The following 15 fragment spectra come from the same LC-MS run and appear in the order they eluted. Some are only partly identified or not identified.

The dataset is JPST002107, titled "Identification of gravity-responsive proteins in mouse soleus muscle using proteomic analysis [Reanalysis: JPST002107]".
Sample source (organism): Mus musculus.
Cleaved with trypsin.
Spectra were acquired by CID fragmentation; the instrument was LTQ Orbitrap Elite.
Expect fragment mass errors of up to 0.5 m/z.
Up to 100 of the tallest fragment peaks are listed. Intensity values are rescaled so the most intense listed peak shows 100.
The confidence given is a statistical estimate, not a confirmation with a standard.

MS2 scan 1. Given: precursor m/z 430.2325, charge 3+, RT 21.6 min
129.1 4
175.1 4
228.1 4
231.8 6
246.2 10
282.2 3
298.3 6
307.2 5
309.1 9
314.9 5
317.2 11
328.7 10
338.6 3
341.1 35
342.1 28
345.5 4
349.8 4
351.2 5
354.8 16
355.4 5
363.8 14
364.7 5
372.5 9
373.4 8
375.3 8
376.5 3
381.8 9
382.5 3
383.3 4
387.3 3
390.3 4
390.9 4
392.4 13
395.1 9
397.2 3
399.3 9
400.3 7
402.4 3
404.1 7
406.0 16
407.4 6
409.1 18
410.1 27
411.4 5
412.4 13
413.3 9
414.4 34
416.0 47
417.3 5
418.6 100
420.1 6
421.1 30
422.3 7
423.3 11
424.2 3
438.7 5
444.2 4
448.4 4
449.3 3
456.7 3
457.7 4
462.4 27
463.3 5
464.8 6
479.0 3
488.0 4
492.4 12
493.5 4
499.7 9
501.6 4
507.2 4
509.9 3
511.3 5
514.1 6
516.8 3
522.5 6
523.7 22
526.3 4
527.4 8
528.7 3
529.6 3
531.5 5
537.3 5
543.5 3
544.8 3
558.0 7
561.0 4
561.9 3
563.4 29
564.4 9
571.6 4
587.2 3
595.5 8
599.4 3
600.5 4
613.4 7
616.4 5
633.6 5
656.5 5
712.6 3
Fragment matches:
y2+ +AR: 246.2
y3+ +E: 375.3
y4+ +S: 462.4
y5++ +K(+43.01): 317.2
y6++ +E: 381.8
y9+++ +DAL: 354.8
b5+: 527.4
b6+ +E: 656.5
b6++: 328.7
b4+ or b7++: 414.4
y4+ isotope: 463.3
Candidates, best first:
* VKDALEK(+43.01)SEAR (0.90)
Modifications: carbamylation on K7

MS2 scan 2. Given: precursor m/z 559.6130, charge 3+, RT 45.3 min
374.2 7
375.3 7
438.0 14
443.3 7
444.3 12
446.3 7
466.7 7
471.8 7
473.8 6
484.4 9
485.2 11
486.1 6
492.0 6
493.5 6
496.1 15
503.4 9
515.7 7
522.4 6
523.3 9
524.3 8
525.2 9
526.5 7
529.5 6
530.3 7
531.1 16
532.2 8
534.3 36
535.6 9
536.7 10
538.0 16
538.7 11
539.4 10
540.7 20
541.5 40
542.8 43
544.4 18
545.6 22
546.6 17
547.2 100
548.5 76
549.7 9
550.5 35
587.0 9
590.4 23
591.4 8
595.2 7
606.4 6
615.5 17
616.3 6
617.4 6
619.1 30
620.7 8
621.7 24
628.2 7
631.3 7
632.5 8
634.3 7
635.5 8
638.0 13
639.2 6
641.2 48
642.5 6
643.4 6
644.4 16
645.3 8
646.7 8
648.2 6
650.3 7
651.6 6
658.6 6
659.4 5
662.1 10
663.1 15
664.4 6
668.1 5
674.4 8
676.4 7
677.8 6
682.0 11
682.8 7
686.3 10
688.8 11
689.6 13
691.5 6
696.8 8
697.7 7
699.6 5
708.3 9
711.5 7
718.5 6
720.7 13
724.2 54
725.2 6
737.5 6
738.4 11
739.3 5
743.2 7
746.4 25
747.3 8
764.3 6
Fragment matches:
y4+: 503.4
y5+ +S: 590.4
y6+ +V: 689.6
y13++: 746.4
b9++: 544.4
y5+ isotope: 591.4
Candidates, best first:
* (+57.02)-QLDEKDAMVSQLSR (0.40)

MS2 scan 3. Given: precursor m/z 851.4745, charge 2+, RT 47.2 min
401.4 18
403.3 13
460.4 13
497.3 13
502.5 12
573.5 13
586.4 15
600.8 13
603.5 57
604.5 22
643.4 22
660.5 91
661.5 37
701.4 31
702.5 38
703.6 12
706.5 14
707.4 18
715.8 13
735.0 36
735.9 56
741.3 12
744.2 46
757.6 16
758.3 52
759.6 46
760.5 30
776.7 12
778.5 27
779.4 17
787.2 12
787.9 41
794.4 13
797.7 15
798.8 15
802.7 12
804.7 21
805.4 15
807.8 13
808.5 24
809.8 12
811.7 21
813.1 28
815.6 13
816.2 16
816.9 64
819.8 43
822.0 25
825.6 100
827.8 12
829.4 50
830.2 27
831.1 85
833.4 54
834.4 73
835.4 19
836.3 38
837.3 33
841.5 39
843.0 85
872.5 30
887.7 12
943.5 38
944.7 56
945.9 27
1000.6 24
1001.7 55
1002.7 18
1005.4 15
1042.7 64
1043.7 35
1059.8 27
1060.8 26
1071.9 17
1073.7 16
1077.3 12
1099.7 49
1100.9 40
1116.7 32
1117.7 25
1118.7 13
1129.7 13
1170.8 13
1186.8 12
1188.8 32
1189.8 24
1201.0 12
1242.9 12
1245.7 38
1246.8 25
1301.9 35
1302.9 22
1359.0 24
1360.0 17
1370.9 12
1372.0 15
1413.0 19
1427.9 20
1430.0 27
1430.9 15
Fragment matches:
y3+ +QKK: 403.3
y5+ +SL: 603.5
y6+ +V: 702.5
y7+ +L: 815.6
y8+ +E: 944.7
y9+ +D: 1059.8
y10+ +E: 1188.8
y11+ +L: 1301.9
b3+ +(+57.02)-SKQ: 401.4
b5+ +LE: 643.4
b6+ +D: 758.3
b8+ +EL: 1000.6
b9+ +V: 1099.7
b10+ +S: 1186.8
b12+ +LQ: 1427.9
y5-NH3+: 586.4
b4-NH3+: 497.3
y5+ isotope: 604.5
y6+ isotope: 703.6
y10+ isotope: 1189.8
y11+ isotope: 1302.9
Candidates, best first:
* (+57.02)-SKQLEDELVSLQKK (0.55)
* SK(+57.02)QLEDELVSLQKK (0.15)
* SKQLEDELVSLQK(+57.02)K (0.05)
The fragments leave the site open.

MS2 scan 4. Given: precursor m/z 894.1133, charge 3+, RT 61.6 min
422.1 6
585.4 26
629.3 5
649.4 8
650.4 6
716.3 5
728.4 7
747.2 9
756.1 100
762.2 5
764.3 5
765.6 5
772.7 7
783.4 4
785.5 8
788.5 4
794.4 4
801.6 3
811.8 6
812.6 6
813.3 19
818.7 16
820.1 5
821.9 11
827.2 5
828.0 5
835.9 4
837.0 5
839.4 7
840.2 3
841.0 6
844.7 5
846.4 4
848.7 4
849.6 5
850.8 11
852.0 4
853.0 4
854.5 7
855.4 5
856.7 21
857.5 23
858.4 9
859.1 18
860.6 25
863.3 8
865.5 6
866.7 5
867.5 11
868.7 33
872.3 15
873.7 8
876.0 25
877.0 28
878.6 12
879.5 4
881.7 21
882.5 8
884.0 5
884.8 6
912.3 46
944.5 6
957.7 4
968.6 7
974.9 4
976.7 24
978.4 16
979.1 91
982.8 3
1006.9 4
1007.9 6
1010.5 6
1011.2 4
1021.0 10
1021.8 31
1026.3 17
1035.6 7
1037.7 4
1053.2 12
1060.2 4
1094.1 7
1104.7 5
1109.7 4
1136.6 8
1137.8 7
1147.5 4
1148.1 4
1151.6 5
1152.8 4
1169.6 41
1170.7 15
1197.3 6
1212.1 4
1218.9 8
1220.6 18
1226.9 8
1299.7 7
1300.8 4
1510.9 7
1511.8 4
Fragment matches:
y7+: 785.5
y11+: 1169.6
y11++: 585.4
y14+ +PPF: 1510.9
y14++: 756.1
y15++ +Q: 820.1
y16++ +P: 868.7
y17++ +S: 912.3
y18++ +E: 976.7
y19++ +V: 1026.3
y23+++: 860.6
b20++: 1104.7
y11-H2O+: 1151.6
Candidates, best first:
* TEK(+43.01)EVVESPQPPFPGETPQSGLQR (0.15)
* (+43.01)-TEKEVVESPQPPFPGETPQSGLQR (0.15)
The fragments leave the site open.

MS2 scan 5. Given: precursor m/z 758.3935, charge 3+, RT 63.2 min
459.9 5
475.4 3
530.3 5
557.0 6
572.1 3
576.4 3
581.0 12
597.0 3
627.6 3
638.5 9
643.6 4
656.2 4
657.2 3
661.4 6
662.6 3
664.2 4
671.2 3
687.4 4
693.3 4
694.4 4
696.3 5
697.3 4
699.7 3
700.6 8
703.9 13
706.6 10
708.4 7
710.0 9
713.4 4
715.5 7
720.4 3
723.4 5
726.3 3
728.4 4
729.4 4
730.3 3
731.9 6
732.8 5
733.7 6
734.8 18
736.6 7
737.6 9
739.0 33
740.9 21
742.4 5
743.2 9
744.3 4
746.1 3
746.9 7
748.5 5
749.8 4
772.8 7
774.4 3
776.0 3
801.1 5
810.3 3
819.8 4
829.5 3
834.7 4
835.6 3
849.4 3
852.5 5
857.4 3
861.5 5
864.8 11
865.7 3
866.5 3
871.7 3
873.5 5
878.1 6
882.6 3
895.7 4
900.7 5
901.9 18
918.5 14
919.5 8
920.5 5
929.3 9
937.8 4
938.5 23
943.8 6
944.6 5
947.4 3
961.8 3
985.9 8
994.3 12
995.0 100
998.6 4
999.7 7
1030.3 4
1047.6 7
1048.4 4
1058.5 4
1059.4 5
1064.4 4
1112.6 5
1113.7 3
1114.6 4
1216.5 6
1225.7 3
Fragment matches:
y5+: 661.4
y6+ +L: 774.4
y7+ +S: 861.5
y8+ +G: 918.5
y9+ +E: 1047.6
y10++ +L: 581.0
y11++ +D: 638.5
y17++: 994.3
b8+: 998.6
b12++: 706.6
b18+++: 710.0
y5+ isotope: 662.6
y8+ isotope: 919.5
y9+ isotope: 1048.4
Candidates, best first:
* VK(+58.01)LEQQVDDLEGSLEQEKK (0.35)

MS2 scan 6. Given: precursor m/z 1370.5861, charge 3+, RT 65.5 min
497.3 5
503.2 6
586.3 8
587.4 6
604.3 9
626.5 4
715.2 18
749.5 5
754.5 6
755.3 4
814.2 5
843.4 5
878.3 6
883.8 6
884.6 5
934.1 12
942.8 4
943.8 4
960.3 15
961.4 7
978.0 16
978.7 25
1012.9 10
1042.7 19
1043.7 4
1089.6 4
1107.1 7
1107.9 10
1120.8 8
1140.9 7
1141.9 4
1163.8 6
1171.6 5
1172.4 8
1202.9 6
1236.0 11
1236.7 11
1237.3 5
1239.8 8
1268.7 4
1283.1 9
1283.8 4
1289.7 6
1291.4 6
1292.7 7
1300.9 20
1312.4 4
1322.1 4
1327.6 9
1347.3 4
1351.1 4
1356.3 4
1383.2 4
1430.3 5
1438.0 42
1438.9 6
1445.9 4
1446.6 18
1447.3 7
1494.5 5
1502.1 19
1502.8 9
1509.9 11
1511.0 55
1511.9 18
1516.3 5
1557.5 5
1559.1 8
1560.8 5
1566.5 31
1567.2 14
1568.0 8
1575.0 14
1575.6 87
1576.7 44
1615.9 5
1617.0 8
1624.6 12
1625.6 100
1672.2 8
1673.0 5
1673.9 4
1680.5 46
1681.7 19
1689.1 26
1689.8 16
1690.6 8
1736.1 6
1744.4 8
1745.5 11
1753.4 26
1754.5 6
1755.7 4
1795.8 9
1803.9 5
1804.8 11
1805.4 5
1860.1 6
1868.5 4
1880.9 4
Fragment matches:
y4+: 497.3
y6+ +EK: 754.5
y10+: 1239.8
y16++: 978.0
y17++ +E: 1042.7
y18++ +E: 1107.1
y19++ +E: 1171.6
y20++ +E: 1236.0
y21++ +E: 1300.9
y23++ +QY: 1446.6
y24++ +E: 1511.0
y25++ +E: 1575.6
y26++ +V: 1624.6
y27++ +Q: 1689.1
y28++ +E: 1753.4
y29++ +T: 1803.9
y30++ +E: 1868.5
y32+++ +DE: 1327.6
y28-H2O++: 1744.4
y6+ isotope: 755.3
Candidates, best first:
* (+43.01)-SDEETEQVEEQYEEEEEAQEEEEVQEEEKPRPK (0.55)

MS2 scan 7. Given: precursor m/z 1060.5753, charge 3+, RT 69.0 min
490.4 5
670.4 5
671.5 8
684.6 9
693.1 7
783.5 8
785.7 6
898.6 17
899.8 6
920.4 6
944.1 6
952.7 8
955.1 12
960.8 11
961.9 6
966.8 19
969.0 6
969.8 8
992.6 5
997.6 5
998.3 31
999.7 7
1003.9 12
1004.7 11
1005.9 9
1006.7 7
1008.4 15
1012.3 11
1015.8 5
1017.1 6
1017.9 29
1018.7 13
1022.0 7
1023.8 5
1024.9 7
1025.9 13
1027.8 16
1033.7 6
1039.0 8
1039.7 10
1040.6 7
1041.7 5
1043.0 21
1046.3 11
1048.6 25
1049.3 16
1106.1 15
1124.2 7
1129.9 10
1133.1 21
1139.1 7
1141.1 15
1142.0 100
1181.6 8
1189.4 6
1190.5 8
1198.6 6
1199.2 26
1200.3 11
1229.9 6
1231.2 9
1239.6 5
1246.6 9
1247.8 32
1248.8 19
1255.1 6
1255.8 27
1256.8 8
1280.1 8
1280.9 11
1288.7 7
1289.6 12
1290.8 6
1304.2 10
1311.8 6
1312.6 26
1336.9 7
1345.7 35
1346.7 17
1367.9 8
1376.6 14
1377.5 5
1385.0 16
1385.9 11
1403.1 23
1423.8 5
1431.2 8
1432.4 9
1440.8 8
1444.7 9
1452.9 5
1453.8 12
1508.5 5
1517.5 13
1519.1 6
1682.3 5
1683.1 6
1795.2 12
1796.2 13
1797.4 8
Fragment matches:
y4+: 490.4
y11+: 1247.8
y12+ +H: 1385.0
y12++: 693.1
y20++: 1141.1
y23++ +LLD: 1311.8
y24++ +E: 1376.6
y25+++ +Q: 960.8
y26+++ +E: 1003.9
b6+: 670.4
b7+ +L: 783.5
b8+ +D: 898.6
b12++: 671.5
b13+ +V: 1440.8
b16+ +QLL: 1795.2
b17++ +H: 966.8
b18++ +T: 1017.1
b23++: 1288.7
b24++ +I: 1345.7
b26++ +NT: 1452.9
b13-NH3+: 1423.8
b18-H2O++: 1008.4
y11+ isotope: 1248.8
y12+ isotope: 1385.9
b16+ isotope: 1796.2
Candidates, best first:
* VAEQELLDASERVQLLHTQNTSLINTKK via the M+1 peak (0.80)

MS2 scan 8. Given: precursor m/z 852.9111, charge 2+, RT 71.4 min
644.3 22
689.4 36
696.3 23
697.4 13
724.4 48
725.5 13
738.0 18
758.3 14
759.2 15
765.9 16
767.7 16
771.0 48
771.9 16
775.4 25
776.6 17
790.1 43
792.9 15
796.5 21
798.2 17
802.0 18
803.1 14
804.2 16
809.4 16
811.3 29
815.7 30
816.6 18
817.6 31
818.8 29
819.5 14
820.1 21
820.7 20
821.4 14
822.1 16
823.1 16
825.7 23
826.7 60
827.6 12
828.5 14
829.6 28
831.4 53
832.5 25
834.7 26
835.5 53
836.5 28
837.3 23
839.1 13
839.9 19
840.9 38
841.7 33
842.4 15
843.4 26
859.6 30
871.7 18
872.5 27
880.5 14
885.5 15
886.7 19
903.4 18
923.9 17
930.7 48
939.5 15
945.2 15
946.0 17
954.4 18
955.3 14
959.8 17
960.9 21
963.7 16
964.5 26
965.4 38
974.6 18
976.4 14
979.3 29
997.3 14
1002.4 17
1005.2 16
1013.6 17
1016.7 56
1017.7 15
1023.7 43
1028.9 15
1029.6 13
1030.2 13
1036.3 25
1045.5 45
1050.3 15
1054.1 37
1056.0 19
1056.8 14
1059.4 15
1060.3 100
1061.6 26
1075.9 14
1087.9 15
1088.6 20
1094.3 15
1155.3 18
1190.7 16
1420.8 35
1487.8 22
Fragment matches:
y6+: 689.4
y8+ +GL: 859.6
y9+ +A: 930.7
y10+ +M: 1061.6
y11+ +E: 1190.7
y13+ +TE: 1420.8
y14++ +L: 767.7
b5+: 644.3
b6+ +M: 775.4
b9+ +AGL: 1016.7
b13+: 1487.8
b7-H2O+: 828.5
b8-H2O+: 885.5
b9+ isotope: 1017.7
Candidates, best first:
* (+57.02)-NLTEEMAGLDENIAK (0.75)
* NLTE(+57.02)EMAGLDENIAK (0.05)
The fragments leave the site open.

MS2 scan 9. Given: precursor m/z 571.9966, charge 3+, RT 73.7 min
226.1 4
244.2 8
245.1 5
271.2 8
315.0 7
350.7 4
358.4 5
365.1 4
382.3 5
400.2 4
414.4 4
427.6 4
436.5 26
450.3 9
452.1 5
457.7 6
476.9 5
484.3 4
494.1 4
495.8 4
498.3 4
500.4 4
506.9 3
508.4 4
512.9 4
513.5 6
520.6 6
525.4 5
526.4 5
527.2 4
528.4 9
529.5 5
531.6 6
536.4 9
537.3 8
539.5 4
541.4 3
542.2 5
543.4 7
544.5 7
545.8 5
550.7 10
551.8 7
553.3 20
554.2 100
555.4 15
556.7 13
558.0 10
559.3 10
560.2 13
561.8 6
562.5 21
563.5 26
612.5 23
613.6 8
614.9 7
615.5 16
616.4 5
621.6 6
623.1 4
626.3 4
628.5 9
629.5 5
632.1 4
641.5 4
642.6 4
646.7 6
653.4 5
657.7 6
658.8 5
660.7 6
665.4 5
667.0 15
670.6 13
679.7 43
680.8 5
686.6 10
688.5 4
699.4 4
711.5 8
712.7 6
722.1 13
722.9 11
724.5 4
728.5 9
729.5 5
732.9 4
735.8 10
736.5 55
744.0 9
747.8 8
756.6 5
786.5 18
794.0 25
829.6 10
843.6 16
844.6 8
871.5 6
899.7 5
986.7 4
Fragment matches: -
Candidates, best first: unknown

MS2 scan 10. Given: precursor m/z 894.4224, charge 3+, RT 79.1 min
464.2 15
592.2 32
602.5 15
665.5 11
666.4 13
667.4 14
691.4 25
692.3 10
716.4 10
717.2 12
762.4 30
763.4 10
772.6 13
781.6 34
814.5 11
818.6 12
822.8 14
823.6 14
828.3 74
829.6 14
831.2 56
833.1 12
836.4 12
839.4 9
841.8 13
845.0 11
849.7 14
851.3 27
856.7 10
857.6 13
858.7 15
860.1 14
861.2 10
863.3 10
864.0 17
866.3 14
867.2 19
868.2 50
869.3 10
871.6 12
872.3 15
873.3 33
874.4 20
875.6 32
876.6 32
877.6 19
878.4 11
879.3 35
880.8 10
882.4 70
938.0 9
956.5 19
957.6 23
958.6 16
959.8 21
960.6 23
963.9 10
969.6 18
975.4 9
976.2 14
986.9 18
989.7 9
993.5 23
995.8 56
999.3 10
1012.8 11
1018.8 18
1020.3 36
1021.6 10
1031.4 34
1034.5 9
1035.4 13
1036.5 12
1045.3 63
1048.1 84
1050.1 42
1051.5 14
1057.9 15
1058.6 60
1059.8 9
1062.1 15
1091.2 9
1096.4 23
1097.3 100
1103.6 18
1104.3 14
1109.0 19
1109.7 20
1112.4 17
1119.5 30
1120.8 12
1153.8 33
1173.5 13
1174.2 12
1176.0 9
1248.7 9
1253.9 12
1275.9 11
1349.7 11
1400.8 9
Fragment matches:
y3+ +EC(+57.02)R: 464.2
y4+ +Q: 592.2
y5+ +V: 691.4
y6+ +A: 762.4
y8+ +EE: 1020.3
y9+ +V: 1119.5
y14++: 860.1
b17++: 995.8
b18++ +V: 1045.3
b19++ +Q: 1109.7
b20++ +E: 1174.2
y5+ isotope: 692.3
Candidates, best first:
* KK(+58.01)M(+15.99)DADLSQLQTEVEEAVQEC(+57.02)R (0.35)
* K(+58.01)KM(+15.99)DADLSQLQTEVEEAVQEC(+57.02)R (0.35)
The fragments leave the site open.

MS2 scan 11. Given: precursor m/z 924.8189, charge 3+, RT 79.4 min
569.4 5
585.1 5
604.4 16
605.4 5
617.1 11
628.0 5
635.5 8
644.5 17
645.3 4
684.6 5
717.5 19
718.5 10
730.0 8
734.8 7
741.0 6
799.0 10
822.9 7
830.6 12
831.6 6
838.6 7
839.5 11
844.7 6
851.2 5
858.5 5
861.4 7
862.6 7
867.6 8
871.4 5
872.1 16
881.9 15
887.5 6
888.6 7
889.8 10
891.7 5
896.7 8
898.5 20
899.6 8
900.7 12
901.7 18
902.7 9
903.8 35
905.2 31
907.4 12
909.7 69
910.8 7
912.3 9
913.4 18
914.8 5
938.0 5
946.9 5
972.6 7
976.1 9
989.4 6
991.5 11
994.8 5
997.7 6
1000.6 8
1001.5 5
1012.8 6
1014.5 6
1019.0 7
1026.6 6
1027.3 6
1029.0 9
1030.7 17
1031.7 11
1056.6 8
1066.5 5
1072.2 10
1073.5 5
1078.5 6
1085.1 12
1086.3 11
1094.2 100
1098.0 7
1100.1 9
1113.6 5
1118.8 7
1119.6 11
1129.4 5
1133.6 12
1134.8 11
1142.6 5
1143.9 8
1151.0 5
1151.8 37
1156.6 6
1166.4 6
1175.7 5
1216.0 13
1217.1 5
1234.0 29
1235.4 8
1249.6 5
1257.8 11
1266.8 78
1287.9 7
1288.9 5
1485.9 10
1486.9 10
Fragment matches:
y5+: 604.4
y6+ +I: 717.5
y7+ +L: 830.6
y8+ +A: 901.7
y9+ +E: 1030.7
y11+ +EK: 1287.9
y11++: 644.5
y19++: 1094.2
y19+++: 730.0
y21++ +EN: 1216.0
b9+: 972.6
b13+: 1485.9
b15++ +EK: 872.1
b5-NH3+: 569.4
b14-H2O++: 799.0
b20-H2O++: 1119.6
b19++ or y19-H2O++: 1085.1
y5+ isotope: 605.4
y6+ isotope: 718.5
y7+ isotope: 831.6
y8+ isotope: 902.7
y9+ isotope: 1031.7
y11+ isotope: 1288.9
b13+ isotope: 1486.9
Candidates, best first:
* LQTENGELSRQ(+0.98)LDEKEALISQLTR (0.30)
* LQTENGELSR(+0.98)QLDEKEALISQLTR (0.10)
* LQTEN(+0.98)GELSRQLDEKEALISQLTR (0.10)
The fragments leave the site open.

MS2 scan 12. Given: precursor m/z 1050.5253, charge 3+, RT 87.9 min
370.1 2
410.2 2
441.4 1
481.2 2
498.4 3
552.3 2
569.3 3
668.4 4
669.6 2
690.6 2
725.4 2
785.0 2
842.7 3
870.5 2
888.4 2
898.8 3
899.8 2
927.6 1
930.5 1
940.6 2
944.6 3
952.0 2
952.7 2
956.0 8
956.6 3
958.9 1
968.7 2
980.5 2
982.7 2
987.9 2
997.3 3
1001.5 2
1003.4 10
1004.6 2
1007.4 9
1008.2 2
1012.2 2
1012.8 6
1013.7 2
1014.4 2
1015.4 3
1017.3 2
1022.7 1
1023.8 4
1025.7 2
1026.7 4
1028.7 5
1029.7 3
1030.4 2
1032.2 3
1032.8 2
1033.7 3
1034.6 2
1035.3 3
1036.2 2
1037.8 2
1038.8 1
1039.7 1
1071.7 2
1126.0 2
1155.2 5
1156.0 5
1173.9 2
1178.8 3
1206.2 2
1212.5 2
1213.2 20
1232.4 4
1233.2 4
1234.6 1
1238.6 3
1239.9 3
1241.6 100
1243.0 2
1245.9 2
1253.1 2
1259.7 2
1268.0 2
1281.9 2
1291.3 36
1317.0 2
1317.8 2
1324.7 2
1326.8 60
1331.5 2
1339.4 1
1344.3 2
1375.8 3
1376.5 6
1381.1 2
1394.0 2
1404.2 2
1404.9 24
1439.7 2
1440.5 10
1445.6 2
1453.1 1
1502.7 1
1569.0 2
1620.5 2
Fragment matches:
y15++: 785.0
y16++ +D: 842.7
y18++ +N(+0.98)I: 956.6
y22++: 1213.2
y23++ +G: 1241.6
y24++ +V: 1291.3
y25++ +A: 1326.8
y26++ +V: 1376.5
y27++ +G: 1404.9
y28++ +A: 1440.5
y29+++ +Q: 1003.4
b6+: 498.4
b7+ +A: 569.3
b8+ +V: 668.4
b13+: 1238.6
b6-NH3+: 481.2
Candidates, best first:
* AAQAGVAVGDWVLN(+0.98)IDGENAGSLTHIEAQNK (0.80)
* AAQAGVAVGDWVLNIDGEN(+0.98)AGSLTHIEAQNK (0.10)
The fragments leave the site open.
Organism: Mus musculus

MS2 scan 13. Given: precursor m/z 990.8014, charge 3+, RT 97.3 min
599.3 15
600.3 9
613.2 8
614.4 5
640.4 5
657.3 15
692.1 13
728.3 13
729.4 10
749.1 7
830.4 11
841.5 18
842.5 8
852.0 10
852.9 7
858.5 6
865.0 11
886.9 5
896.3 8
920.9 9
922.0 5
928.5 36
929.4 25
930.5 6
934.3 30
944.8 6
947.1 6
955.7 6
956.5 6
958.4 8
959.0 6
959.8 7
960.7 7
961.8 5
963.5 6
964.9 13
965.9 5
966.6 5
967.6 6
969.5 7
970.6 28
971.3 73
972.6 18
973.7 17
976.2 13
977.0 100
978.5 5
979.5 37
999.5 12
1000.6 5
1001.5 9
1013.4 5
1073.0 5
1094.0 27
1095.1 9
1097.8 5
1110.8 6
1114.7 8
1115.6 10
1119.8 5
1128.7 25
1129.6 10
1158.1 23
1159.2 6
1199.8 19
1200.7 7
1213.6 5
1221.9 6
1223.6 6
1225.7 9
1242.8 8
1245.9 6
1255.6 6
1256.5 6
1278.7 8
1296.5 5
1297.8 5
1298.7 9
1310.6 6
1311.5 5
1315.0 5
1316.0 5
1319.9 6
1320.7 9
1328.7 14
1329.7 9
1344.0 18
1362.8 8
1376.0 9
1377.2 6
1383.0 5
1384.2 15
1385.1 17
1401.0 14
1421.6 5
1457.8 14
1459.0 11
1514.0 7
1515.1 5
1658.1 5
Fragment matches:
y5+: 599.3
y6+ +E: 728.3
y7+ +L: 841.5
y8+ +S: 928.5
y9+ +A: 999.5
y10+ +E: 1128.7
y11+ +A: 1199.8
y12+ +E: 1328.7
y13+ +E: 1457.8
y16++ +ASL: 865.0
y20++: 1094.0
y21++ +K: 1158.1
y24++ +DQE: 1344.0
y24+++: 896.3
b5+: 657.3
b8+ +KSE: 1001.5
b9+ +L: 1114.7
b10+ +Q: 1242.8
b13+ +ASL: 1514.0
b23++: 1319.9
b24++ +E: 1384.2
b5-NH3+: 640.4
b10-NH3+: 1225.7
y7+ isotope: 842.5
y8+ isotope: 929.4
y9+ isotope: 1000.6
y10+ isotope: 1129.6
y11+ isotope: 1200.7
y12+ isotope: 1329.7
y13+ isotope: 1459.0
b13+ isotope: 1515.1
Candidates, best first:
* (+43.01)-QIDQEKSELQASLEEAEASLEHEEGK (0.80)

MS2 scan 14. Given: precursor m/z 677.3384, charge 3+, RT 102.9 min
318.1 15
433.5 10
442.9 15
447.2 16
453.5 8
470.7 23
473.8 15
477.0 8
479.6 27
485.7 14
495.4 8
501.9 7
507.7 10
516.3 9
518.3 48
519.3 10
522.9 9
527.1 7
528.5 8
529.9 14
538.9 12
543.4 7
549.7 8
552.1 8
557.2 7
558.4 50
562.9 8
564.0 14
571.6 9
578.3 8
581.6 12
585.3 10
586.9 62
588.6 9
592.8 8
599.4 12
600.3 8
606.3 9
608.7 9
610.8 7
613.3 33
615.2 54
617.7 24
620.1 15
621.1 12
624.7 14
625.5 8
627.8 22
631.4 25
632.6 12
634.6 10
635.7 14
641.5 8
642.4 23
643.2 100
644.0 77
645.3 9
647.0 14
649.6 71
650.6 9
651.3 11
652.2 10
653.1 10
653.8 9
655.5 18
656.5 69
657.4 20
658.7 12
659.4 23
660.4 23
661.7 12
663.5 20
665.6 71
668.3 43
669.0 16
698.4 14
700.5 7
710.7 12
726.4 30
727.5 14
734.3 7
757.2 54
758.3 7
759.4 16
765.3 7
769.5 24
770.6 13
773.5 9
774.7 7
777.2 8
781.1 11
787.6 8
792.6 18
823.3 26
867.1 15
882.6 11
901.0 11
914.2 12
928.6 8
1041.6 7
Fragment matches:
y3+ +GGK(+57.02): 318.1
y4+ +E: 447.2
y5+ +A: 518.3
y6+ +I: 631.4
y7+ +Q: 759.4
y9++ +TE: 495.4
y10++ +L: 552.1
y12++ +SD: 653.1
b5+: 613.3
b6+ +I: 726.4
b8+ +SD: 928.6
b9+ +L: 1041.6
b13++: 757.2
b14++ +A: 792.6
b17++ +EGG: 914.2
b10-H2O++: 562.9
y5+ isotope: 519.3
b6+ isotope: 727.5
Candidates, best first:
* NLQQEISDLTEQIAEGGK(+57.02) (0.20)
* NLQQEISDLTEQIAE(+57.02)GGK (0.15)
The fragments leave the site open.

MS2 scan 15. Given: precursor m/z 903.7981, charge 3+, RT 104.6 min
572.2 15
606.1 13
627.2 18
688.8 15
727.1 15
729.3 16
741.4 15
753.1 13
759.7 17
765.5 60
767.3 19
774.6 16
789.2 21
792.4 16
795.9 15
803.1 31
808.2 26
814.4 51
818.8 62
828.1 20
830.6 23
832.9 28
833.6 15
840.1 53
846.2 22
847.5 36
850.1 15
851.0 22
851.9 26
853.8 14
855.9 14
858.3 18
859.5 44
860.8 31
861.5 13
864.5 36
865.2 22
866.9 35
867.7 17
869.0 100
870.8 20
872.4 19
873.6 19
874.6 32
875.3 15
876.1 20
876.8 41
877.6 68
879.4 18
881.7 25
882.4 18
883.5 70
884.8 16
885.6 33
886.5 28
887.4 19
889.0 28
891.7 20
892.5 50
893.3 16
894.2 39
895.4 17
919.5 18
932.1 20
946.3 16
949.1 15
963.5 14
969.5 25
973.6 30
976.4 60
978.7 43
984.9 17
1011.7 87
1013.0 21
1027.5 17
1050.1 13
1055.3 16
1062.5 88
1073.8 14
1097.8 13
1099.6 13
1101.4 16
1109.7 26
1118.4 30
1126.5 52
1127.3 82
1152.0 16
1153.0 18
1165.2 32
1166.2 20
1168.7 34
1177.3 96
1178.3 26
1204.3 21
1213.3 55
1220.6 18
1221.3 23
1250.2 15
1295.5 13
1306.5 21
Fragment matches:
y6+: 765.5
y7+ +V: 864.5
y8+ +N: 978.7
y9+ +M: 1109.7
y13++: 818.8
y14++ +T: 869.0
y15++ +T: 919.5
y16++ +L: 976.4
y17++ +A: 1011.7
y18++ +T: 1062.5
y20++ +TE: 1177.3
b9+: 872.4
b10+ +T: 973.6
b16++: 866.9
b8-H2O+: 741.4
Candidates, best first:
* VGEATETALTTLVEK(+57.02)MNVFNTEVR (0.50)
* VGEATETALTTLVE(+57.02)KMNVFNTEVR (0.20)
* VGEATETALTTLVEKM(+57.02)NVFNTEVR (0.05)
The fragments leave the site open.